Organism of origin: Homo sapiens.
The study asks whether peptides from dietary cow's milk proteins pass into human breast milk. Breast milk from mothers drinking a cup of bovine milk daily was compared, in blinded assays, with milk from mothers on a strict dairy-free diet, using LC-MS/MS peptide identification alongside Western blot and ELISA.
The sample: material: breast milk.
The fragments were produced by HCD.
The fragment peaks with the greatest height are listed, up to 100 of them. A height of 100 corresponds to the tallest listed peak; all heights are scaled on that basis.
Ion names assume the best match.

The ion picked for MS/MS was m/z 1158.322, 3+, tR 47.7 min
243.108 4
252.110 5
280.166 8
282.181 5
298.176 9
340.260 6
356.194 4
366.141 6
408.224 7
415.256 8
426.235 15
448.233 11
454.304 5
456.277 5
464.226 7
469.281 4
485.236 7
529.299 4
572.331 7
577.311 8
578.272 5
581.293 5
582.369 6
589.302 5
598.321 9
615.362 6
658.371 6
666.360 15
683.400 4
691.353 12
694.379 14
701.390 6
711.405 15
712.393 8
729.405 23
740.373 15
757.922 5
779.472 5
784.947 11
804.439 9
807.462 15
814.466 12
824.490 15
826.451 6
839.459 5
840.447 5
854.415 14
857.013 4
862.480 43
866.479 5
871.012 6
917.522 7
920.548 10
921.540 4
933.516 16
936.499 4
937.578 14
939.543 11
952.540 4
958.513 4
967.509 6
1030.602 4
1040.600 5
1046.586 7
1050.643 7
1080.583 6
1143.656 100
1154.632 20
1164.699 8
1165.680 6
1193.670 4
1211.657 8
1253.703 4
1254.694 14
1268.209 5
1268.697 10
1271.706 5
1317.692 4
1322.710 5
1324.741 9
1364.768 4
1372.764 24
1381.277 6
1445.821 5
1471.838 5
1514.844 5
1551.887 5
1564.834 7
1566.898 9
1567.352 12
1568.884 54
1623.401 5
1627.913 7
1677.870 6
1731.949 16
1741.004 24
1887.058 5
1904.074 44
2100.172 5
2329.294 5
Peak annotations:
y4: 415.26
y5 +N: 529.30
y6 +H: 666.36
y8 +PV: 862.48
y9 +A: 933.52
y11 +PL: 1143.66
y11++: 572.33
y12 +Q: 1271.71
y13 +T: 1372.76
y14 +V: 1471.84
y15 +P: 1568.88
y15++: 784.95
y16 +Y: 1731.95
y16++: 866.48
y21++: 1154.63
y22++ +N: 1211.66
y23++ +L: 1268.21
y24++ +L: 1324.74
y25++ +L: 1381.28
y29++: 1623.40
b3 +LLL: 340.26
b4 +N: 454.30
b5 +Q: 582.37
b6 +E: 711.41
b7 +L: 824.49
b8 +L: 937.58
b10 +LN: 1164.70
b14: 1627.91
b14++: 814.47
b15 +I: 1741.00
b15++: 871.01
b16 +Y: 1904.07
b16++: 952.54
b18 +PV: 2100.17
b20 +TQ: 2329.29
y12-H2O: 1253.70
y12-NH3: 1254.69
b6-NH3: 694.38
b7-NH3: 807.46
b8-NH3: 920.55
b16-NH3: 1887.06
NQ internal: 243.11
HN internal: 252.11
PVT-H2O internal: 280.17
PLA internal: 282.18
PVT internal: 298.18
LNQ internal: 356.19
LNPT internal: 426.24
PVHN internal: 448.23
PTHQ internal: 464.23
LLNQ internal: 469.28
LNQE internal: 485.24
PTHQI internal: 577.31
PLAPVH internal: 615.36
PVHNPI internal: 658.37
PTHQIY internal: 740.37
Sequence: LLLNQELLLNPTHQIYPVTQPLAPVHNPISV via the M+1 peak
Probability correct: 0.90
Modifications: none
Chemical formula: C161H259N41O44
Theoretical neutral mass: 3470.9290 Da
Explained intensity: 71%
Species: Homo sapiens
Observed mass: 3471.944 Da (M+1 peak)
Order not shown by the fragments: P11-Q14, P21-L22, P24-V25, P28-V31